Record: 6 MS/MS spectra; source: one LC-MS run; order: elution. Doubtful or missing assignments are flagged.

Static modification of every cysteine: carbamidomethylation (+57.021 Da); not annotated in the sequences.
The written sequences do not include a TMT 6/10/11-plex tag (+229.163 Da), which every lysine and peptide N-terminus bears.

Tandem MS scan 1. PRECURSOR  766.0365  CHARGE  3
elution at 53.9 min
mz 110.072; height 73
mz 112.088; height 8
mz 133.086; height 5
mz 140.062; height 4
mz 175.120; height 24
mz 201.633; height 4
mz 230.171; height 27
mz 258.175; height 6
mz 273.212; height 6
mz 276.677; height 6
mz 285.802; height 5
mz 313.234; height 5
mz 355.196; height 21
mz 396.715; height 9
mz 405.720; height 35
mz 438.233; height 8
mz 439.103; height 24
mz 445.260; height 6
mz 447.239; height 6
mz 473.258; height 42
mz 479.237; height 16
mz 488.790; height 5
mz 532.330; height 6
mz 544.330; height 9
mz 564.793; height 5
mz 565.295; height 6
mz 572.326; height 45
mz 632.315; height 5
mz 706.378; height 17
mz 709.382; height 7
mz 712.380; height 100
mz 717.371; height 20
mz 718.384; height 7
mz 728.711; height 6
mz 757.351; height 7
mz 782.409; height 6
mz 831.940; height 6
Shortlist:
1. NEVHTM[Oxidation]LGQS[Phospho]TEEIRAR	60%
2. NEVHTM[Oxidation]LGQST[Phospho]EEIRAR	40%
Fragment ions, assuming the first:
mz 110.072; height 73; ion immonium H
mz 112.088; height 8; ion immonium R-NH3
mz 133.086; height 5; ion ?
mz 140.062; height 4; ion ?
mz 175.120; height 24; ion y1
mz 201.633; height 4; ion y3++
mz 230.171; height 27; ion cleaved tag
mz 258.175; height 6; ion y4++
mz 273.212; height 6; ion ?
mz 276.677; height 6; ion ?
mz 285.802; height 5; ion ?
mz 313.234; height 5; ion ?
mz 355.196; height 21; ion b4++
mz 396.715; height 9; ion b5-H2O++
mz 405.720; height 35; ion b5++
mz 438.233; height 8; ion ?
mz 439.103; height 24; ion ?
mz 445.260; height 6; ion a2
mz 447.239; height 6; ion ?
mz 473.258; height 42; ion b2
mz 479.237; height 16; ion b6++
mz 488.790; height 5; ion ?
mz 532.330; height 6; ion ?
mz 544.330; height 9; ion a3
mz 564.793; height 5; ion y10-H3PO4++
mz 565.295; height 6; ion y10-H3PO4++ 13C
mz 572.326; height 45; ion b3
mz 632.315; height 5; ion ?
mz 706.378; height 17; ion ?
mz 709.382; height 7; ion b4
mz 712.380; height 100; ion ?
mz 717.371; height 20; ion ?
mz 718.384; height 7; ion ?
mz 728.711; height 6; ion ?
mz 757.351; height 7; ion ?
mz 782.409; height 6; ion ?
mz 831.940; height 6; ion ?

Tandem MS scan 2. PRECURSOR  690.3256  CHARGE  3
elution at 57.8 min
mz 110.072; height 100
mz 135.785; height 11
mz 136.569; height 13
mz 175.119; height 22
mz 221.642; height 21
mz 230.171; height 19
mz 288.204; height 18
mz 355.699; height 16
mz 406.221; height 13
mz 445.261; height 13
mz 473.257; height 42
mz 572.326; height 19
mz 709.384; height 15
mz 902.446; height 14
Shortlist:
1. NEVHTM[Oxidation]LGQS[Phospho]TEEIR	45%
2. NEVHTM[Oxidation]LGQST[Phospho]EEIR	30%
3. NEVHT[Phospho]M[Oxidation]LGQSTEEIR	15%
Fragment ions, assuming the first:
mz 110.072; height 100; ion immonium H
mz 135.785; height 11; ion ?
mz 136.569; height 13; ion ?
mz 175.119; height 22; ion y1
mz 221.642; height 21; ion ?
mz 230.171; height 19; ion cleaved tag
mz 288.204; height 18; ion y2
mz 355.699; height 16; ion ?
mz 406.221; height 13; ion ?
mz 445.261; height 13; ion a2
mz 473.257; height 42; ion b2
mz 572.326; height 19; ion b3
mz 709.384; height 15; ion b4
mz 902.446; height 14; ion ?

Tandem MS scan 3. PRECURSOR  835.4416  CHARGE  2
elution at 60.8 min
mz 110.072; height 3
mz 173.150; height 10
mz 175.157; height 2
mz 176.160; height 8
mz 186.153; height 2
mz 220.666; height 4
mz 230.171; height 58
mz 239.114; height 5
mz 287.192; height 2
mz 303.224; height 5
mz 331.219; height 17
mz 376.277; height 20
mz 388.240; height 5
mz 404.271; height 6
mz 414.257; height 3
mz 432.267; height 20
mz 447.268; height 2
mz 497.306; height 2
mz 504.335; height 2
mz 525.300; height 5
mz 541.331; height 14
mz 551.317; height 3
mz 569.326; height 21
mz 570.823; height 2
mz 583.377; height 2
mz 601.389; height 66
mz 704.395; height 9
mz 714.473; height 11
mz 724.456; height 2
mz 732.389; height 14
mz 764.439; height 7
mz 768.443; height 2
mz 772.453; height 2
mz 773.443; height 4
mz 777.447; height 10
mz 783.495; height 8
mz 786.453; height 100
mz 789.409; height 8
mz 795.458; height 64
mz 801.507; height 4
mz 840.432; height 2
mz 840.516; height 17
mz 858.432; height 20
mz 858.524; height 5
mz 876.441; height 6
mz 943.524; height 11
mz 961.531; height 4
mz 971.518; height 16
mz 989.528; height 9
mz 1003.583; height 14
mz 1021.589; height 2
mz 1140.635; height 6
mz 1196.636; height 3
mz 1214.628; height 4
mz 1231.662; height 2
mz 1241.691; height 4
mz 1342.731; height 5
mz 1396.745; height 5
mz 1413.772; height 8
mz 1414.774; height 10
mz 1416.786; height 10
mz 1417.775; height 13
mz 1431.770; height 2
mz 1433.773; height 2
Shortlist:
1. TTHYGS[Phospho]LPQK	99%
Fragment ions:
mz 110.072; height 3; ion immonium H
mz 173.150; height 10; ion ?
mz 175.157; height 2; ion ?
mz 176.160; height 8; ion ?
mz 186.153; height 2; ion ?
mz 220.666; height 4; ion ?
mz 230.171; height 58; ion cleaved tag
mz 239.114; height 5; ion int TH
mz 287.192; height 2; ion ?
mz 303.224; height 5; ion a1
mz 331.219; height 17; ion b1
mz 376.277; height 20; ion y1
mz 388.240; height 5; ion ?
mz 404.271; height 6; ion a2
mz 414.257; height 3; ion b2-H2O
mz 432.267; height 20; ion b2
mz 447.268; height 2; ion ?
mz 497.306; height 2; ion ?
mz 504.335; height 2; ion y2
mz 525.300; height 5; ion ?
mz 541.331; height 14; ion a3
mz 551.317; height 3; ion b3-H2O
mz 569.326; height 21; ion b3
mz 570.823; height 2; ion y8-H3PO4++
mz 583.377; height 2; ion y3-H2O
mz 601.389; height 66; ion y3
mz 704.395; height 9; ion a4
mz 714.473; height 11; ion y4
mz 724.456; height 2; ion ?
mz 732.389; height 14; ion b4
mz 764.439; height 7; ion ?
mz 768.443; height 2; ion ?
mz 772.453; height 2; ion ?
mz 773.443; height 4; ion ?
mz 777.447; height 10; ion ?
mz 783.495; height 8; ion y5-H3PO4
mz 786.453; height 100; ion precursor-H3PO4++
mz 789.409; height 8; ion b5
mz 795.458; height 64; ion ?
mz 801.507; height 4; ion ?
mz 840.432; height 2; ion ?
mz 840.516; height 17; ion y6-H3PO4
mz 858.432; height 20; ion b6-H3PO4
mz 858.524; height 5; ion ?
mz 876.441; height 6; ion ?
mz 943.524; height 11; ion ?
mz 961.531; height 4; ion ?
mz 971.518; height 16; ion b7-H3PO4
mz 989.528; height 9; ion ?
mz 1003.583; height 14; ion y7-H3PO4
mz 1021.589; height 2; ion ?
mz 1140.635; height 6; ion y8-H3PO4
mz 1196.636; height 3; ion b9-H3PO4
mz 1214.628; height 4; ion ?
mz 1231.662; height 2; ion ?
mz 1241.691; height 4; ion y9-H3PO4
mz 1342.731; height 5; ion ?
mz 1396.745; height 5; ion ?
mz 1413.772; height 8; ion ?
mz 1414.774; height 10; ion ?
mz 1416.786; height 10; ion ?
mz 1417.775; height 13; ion ?
mz 1431.770; height 2; ion ?
mz 1433.773; height 2; ion ?

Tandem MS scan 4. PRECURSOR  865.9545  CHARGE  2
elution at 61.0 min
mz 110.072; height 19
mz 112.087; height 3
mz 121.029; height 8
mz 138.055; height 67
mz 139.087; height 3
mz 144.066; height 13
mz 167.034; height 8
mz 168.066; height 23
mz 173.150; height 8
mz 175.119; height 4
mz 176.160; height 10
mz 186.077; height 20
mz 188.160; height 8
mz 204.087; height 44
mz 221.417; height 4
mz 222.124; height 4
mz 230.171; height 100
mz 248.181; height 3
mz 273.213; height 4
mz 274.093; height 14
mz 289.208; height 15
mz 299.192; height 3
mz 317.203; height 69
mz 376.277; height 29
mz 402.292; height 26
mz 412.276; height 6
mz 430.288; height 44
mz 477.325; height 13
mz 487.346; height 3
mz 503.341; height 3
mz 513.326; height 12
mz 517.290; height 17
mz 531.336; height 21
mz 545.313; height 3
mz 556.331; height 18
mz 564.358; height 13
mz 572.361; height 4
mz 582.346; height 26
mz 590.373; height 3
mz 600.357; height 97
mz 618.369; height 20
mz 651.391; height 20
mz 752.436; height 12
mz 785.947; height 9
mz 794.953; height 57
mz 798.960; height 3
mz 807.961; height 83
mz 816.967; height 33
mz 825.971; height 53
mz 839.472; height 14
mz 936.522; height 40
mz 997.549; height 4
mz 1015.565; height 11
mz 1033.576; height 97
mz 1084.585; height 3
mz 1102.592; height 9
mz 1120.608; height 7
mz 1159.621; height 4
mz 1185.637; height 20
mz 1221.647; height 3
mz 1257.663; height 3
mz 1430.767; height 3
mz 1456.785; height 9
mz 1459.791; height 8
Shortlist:
1. SITS[Phospho]PPSTSSTK	98%
Fragment ions:
mz 110.072; height 19; ion ?
mz 112.087; height 3; ion ?
mz 121.029; height 8; ion ?
mz 138.055; height 67; ion ?
mz 139.087; height 3; ion ?
mz 144.066; height 13; ion ?
mz 167.034; height 8; ion ?
mz 168.066; height 23; ion ?
mz 173.150; height 8; ion ?
mz 175.119; height 4; ion ?
mz 176.160; height 10; ion ?
mz 186.077; height 20; ion ?
mz 188.160; height 8; ion ?
mz 204.087; height 44; ion ?
mz 221.417; height 4; ion ?
mz 222.124; height 4; ion ?
mz 230.171; height 100; ion cleaved tag
mz 248.181; height 3; ion ?
mz 273.213; height 4; ion ?
mz 274.093; height 14; ion ?
mz 289.208; height 15; ion a1
mz 299.192; height 3; ion ?
mz 317.203; height 69; ion b1
mz 376.277; height 29; ion y1
mz 402.292; height 26; ion a2
mz 412.276; height 6; ion b2-H2O
mz 430.288; height 44; ion b2
mz 477.325; height 13; ion y2
mz 487.346; height 3; ion ?
mz 503.341; height 3; ion a3
mz 513.326; height 12; ion b3-H2O
mz 517.290; height 17; ion y8++
mz 531.336; height 21; ion b3
mz 545.313; height 3; ion ?
mz 556.331; height 18; ion ?
mz 564.358; height 13; ion y3
mz 572.361; height 4; ion ?
mz 582.346; height 26; ion ?
mz 590.373; height 3; ion ?
mz 600.357; height 97; ion b4-H3PO4
mz 618.369; height 20; ion ?
mz 651.391; height 20; ion y4
mz 752.436; height 12; ion y5
mz 785.947; height 9; ion ?
mz 794.953; height 57; ion ?
mz 798.960; height 3; ion ?
mz 807.961; height 83; ion ?
mz 816.967; height 33; ion precursor-H3PO4++
mz 825.971; height 53; ion ?
mz 839.472; height 14; ion y6
mz 936.522; height 40; ion y7
mz 997.549; height 4; ion ?
mz 1015.565; height 11; ion y8-H2O
mz 1033.576; height 97; ion y8
mz 1084.585; height 3; ion ?
mz 1102.592; height 9; ion y9-H3PO4
mz 1120.608; height 7; ion ?
mz 1159.621; height 4; ion ?
mz 1185.637; height 20; ion ?
mz 1221.647; height 3; ion ?
mz 1257.663; height 3; ion b11-H3PO4
mz 1430.767; height 3; ion ?
mz 1456.785; height 9; ion ?
mz 1459.791; height 8; ion ?

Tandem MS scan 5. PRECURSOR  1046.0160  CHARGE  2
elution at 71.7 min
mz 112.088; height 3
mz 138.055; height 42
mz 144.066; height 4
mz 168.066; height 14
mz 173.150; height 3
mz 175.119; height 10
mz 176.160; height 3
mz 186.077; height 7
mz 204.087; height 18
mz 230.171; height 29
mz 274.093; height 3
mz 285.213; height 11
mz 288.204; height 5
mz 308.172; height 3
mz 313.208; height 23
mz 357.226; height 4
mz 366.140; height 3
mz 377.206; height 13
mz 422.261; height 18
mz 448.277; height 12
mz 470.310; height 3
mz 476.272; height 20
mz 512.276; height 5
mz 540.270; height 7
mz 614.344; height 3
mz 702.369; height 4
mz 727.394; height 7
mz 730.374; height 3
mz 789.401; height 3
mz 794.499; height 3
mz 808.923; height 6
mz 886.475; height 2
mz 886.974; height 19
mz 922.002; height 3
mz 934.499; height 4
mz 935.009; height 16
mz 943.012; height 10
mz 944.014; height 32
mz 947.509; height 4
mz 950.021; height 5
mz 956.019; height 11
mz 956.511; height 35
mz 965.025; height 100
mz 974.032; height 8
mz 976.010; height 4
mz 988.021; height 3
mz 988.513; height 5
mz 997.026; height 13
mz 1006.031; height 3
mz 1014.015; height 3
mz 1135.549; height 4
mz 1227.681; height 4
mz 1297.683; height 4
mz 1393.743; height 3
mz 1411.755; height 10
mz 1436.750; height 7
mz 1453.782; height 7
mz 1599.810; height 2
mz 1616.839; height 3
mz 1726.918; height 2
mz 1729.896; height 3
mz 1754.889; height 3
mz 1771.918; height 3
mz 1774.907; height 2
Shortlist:
1. M[Oxidation]YPESTTGSPARLS[Phospho]LR	85%
Fragment ions:
mz 112.088; height 3; ion immonium R-NH3
mz 138.055; height 42; ion ?
mz 144.066; height 4; ion ?
mz 168.066; height 14; ion ?
mz 173.150; height 3; ion ?
mz 175.119; height 10; ion y1
mz 176.160; height 3; ion ?
mz 186.077; height 7; ion ?
mz 204.087; height 18; ion ?
mz 230.171; height 29; ion cleaved tag
mz 274.093; height 3; ion ?
mz 285.213; height 11; ion ?
mz 288.204; height 5; ion y2
mz 308.172; height 3; ion ?
mz 313.208; height 23; ion ?
mz 357.226; height 4; ion y3-H3PO4
mz 366.140; height 3; ion ?
mz 377.206; height 13; ion b1
mz 422.261; height 18; ion ?
mz 448.277; height 12; ion ?
mz 470.310; height 3; ion y4-H3PO4
mz 476.272; height 20; ion b2-CH4SO
mz 512.276; height 5; ion a2
mz 540.270; height 7; ion b2
mz 614.344; height 3; ion y12-H3PO4++
mz 702.369; height 4; ion b4-CH4SO
mz 727.394; height 7; ion y14-H3PO4++
mz 730.374; height 3; ion ?
mz 789.401; height 3; ion b5-CH4SO
mz 794.499; height 3; ion y7-H3PO4
mz 808.923; height 6; ion y15-H3PO4++
mz 886.475; height 2; ion ?
mz 886.974; height 19; ion ?
mz 922.002; height 3; ion ?
mz 934.499; height 4; ion ?
mz 935.009; height 16; ion ?
mz 943.012; height 10; ion ?
mz 944.014; height 32; ion ?
mz 947.509; height 4; ion ?
mz 950.021; height 5; ion ?
mz 956.019; height 11; ion ?
mz 956.511; height 35; ion ?
mz 965.025; height 100; ion ?
mz 974.032; height 8; ion ?
mz 976.010; height 4; ion ?
mz 988.021; height 3; ion ?
mz 988.513; height 5; ion ?
mz 997.026; height 13; ion precursor-H3PO4++
mz 1006.031; height 3; ion ?
mz 1014.015; height 3; ion precursor-CH4SO++
mz 1135.549; height 4; ion b9-CH4SO
mz 1227.681; height 4; ion y12-H3PO4
mz 1297.683; height 4; ion ?
mz 1393.743; height 3; ion ?
mz 1411.755; height 10; ion ?
mz 1436.750; height 7; ion ?
mz 1453.782; height 7; ion y14-H3PO4
mz 1599.810; height 2; ion ?
mz 1616.839; height 3; ion y15-H3PO4
mz 1726.918; height 2; ion ?
mz 1729.896; height 3; ion ?
mz 1754.889; height 3; ion ?
mz 1771.918; height 3; ion ?
mz 1774.907; height 2; ion ?

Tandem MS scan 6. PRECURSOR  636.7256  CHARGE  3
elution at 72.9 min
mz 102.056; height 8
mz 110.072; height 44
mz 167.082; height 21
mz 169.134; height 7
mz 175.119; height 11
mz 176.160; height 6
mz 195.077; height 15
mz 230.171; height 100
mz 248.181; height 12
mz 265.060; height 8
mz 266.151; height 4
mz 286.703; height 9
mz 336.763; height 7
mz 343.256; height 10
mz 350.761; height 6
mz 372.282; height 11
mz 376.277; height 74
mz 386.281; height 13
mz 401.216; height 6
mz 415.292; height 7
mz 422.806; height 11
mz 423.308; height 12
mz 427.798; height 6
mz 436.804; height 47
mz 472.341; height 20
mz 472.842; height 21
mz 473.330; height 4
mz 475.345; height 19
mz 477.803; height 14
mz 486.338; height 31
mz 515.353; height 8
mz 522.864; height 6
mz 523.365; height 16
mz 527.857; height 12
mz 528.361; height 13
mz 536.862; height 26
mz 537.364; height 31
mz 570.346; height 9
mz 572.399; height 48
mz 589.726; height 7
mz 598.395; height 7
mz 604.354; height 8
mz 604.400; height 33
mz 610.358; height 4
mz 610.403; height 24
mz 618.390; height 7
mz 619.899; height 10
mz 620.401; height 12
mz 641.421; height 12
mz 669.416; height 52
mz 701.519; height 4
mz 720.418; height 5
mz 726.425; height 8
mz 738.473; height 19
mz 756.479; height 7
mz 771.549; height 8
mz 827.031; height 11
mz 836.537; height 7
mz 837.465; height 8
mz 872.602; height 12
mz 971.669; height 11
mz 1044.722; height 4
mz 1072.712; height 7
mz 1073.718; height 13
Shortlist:
1. LKATVTPS[Phospho]PVK	95%
Fragment ions:
mz 102.056; height 8; ion ?
mz 110.072; height 44; ion ?
mz 167.082; height 21; ion ?
mz 169.134; height 7; ion ?
mz 175.119; height 11; ion ?
mz 176.160; height 6; ion ?
mz 195.077; height 15; ion ?
mz 230.171; height 100; ion cleaved tag
mz 248.181; height 12; ion ?
mz 265.060; height 8; ion ?
mz 266.151; height 4; ion ?
mz 286.703; height 9; ion y3++
mz 336.763; height 7; ion ?
mz 343.256; height 10; ion b1
mz 350.761; height 6; ion b2++
mz 372.282; height 11; ion ?
mz 376.277; height 74; ion y1
mz 386.281; height 13; ion b3++
mz 401.216; height 6; ion ?
mz 415.292; height 7; ion ?
mz 422.806; height 11; ion ?
mz 423.308; height 12; ion ?
mz 427.798; height 6; ion b4-H2O++
mz 436.804; height 47; ion b4++
mz 472.341; height 20; ion ?
mz 472.842; height 21; ion ?
mz 473.330; height 4; ion ?
mz 475.345; height 19; ion y2
mz 477.803; height 14; ion ?
mz 486.338; height 31; ion b5++
mz 515.353; height 8; ion ?
mz 522.864; height 6; ion ?
mz 523.365; height 16; ion ?
mz 527.857; height 12; ion b6-H2O++
mz 528.361; height 13; ion b6-H2O++ 13C
mz 536.862; height 26; ion b6++
mz 537.364; height 31; ion b6++ 13C
mz 570.346; height 9; ion ?
mz 572.399; height 48; ion y3
mz 589.726; height 7; ion ?
mz 598.395; height 7; ion ?
mz 604.354; height 8; ion ?
mz 604.400; height 33; ion ?
mz 610.358; height 4; ion ?
mz 610.403; height 24; ion ?
mz 618.390; height 7; ion ?
mz 619.899; height 10; ion b8-H3PO4++
mz 620.401; height 12; ion b8-H3PO4++ 13C
mz 641.421; height 12; ion y4-H3PO4
mz 669.416; height 52; ion ?
mz 701.519; height 4; ion ?
mz 720.418; height 5; ion ?
mz 726.425; height 8; ion ?
mz 738.473; height 19; ion y5-H3PO4
mz 756.479; height 7; ion ?
mz 771.549; height 8; ion b3
mz 827.031; height 11; ion ?
mz 836.537; height 7; ion ?
mz 837.465; height 8; ion ?
mz 872.602; height 12; ion b4
mz 971.669; height 11; ion b5
mz 1044.722; height 4; ion a6
mz 1072.712; height 7; ion b6
mz 1073.718; height 13; ion ?

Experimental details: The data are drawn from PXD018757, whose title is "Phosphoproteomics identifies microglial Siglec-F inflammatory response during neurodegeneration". The sample under study is from Mus musculus. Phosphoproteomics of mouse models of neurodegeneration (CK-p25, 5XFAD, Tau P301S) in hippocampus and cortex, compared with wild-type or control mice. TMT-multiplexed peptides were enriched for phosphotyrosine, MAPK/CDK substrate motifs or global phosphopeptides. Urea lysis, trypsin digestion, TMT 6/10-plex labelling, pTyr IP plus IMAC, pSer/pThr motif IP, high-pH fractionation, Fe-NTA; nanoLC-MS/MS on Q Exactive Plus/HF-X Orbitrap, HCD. Sample details: method: TMT labelled, phosphopeptide enrichment, LC-MS/MS. The proteins had been digested by trypsin. Fragmented by HCD.